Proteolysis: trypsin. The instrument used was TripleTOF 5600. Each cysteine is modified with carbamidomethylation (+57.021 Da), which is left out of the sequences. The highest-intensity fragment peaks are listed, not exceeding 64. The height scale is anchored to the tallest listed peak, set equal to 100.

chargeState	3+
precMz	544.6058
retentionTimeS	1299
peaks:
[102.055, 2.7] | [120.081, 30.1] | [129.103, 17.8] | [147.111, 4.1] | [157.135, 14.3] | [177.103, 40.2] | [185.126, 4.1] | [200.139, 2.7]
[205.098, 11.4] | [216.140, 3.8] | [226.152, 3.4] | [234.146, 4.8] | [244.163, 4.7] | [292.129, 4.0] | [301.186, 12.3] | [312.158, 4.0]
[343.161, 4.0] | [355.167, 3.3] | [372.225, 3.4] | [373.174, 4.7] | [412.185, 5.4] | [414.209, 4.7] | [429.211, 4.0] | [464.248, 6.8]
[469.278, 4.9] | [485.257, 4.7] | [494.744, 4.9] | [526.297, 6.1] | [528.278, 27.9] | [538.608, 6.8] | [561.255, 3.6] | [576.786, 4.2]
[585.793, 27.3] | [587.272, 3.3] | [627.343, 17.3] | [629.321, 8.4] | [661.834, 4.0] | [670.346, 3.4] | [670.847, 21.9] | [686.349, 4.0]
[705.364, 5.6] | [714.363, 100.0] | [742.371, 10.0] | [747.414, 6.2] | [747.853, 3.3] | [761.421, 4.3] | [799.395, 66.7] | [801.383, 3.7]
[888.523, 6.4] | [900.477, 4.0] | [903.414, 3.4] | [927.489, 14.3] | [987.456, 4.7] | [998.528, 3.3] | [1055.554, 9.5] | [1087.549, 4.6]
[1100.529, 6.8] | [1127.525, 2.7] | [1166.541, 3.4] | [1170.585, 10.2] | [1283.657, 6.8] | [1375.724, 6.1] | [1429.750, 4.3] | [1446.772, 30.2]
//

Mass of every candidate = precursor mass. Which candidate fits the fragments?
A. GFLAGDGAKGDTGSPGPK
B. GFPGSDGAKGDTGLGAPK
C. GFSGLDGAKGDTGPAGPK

Choice C (GFSGLDGAKGDTGPAGPK). Looking at matched b and y ions, we get 5 for A, 5 for B and 21 for C.

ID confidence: secure
Assignments:
ion	m/z
imm F	120.08
y1-18	129.10
y1	147.11
a2	177.10
int AK	200.14
b2	205.10
y2	244.16
b3	292.13
y3	301.19
int GLDG	343.16
y4	372.23
int SGLD	373.17
y10^2	464.25
y5	469.28
y6	526.30
y12^2	528.28
precursor-18^3	538.61
y13-18^2	576.79
y13^2	585.79
y7	627.34
y15-18^2	661.83
y15^2	670.85
y16-18^2	705.36
y16^2	714.36
y8	742.37
y9	799.40
y10	927.49
b11-18	987.46
y11	998.53
y12	1055.55
y13	1170.59
y14	1283.66